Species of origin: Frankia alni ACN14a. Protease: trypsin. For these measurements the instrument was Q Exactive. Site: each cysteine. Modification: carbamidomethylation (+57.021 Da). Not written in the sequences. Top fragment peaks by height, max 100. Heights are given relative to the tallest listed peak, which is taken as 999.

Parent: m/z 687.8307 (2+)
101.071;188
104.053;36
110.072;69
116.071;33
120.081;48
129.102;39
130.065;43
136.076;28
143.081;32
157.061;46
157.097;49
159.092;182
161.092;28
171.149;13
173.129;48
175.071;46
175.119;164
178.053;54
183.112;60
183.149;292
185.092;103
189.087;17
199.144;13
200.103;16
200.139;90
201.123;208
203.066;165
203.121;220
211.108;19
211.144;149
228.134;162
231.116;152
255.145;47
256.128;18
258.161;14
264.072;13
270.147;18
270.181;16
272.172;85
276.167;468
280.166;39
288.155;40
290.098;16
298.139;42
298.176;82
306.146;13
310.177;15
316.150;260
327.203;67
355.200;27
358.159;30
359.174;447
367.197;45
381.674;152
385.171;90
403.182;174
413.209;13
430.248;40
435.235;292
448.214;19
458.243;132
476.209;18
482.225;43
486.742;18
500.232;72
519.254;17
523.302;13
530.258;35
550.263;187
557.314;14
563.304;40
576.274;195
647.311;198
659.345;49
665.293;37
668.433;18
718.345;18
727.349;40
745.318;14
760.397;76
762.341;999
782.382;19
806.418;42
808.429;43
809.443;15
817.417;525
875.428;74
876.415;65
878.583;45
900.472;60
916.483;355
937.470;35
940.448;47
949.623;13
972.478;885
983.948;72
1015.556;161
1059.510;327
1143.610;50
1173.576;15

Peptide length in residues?
12 residues in total.

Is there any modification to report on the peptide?
No, nothing to report.

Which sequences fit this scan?
SDISPIPDDYPR, probability 99%

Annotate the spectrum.
- y6, 762.341
- y8, 972.478
- y9, 1059.510
- internal PI-CO, 183.149
- y3, 435.235
- b3, 316.150
- internal IS, 201.123
- y4, 550.263
- b4, 403.182
- b2, 203.066
- y1, 175.119
- y6^2, 381.674
- internal PI, 211.144
- internal SP, 185.092
- b4-H2O, 385.171
- y2, 272.172
- internal ISP, 298.176
- y7, 875.428
- b5, 500.232
- internal IS-H2O, 183.112
- internal SP-CO, 157.097
- internal IS-CO, 173.129
- y2-NH3, 255.145
- a2, 175.071
- b5-H2O, 482.225
- b3-H2O, 298.139
- a3, 288.155
- internal ISP-H2O, 280.166
- y5, 665.293
- y9^2, 530.258
- immonium Y, 136.076
- y8^2, 486.742
- y6-NH3, 745.318
Likely interfering peptide: MVQVVGLAGAGDTR/2 at m/z 687.36, with b2 231.116, y2 276.167, b3 359.174, y4 448.214, b4 458.243, y5 519.254, b5 557.314, y6 576.274, y7 647.311, y8 760.397, y9 817.417, y10 916.483, y11 1015.556, y12 1143.610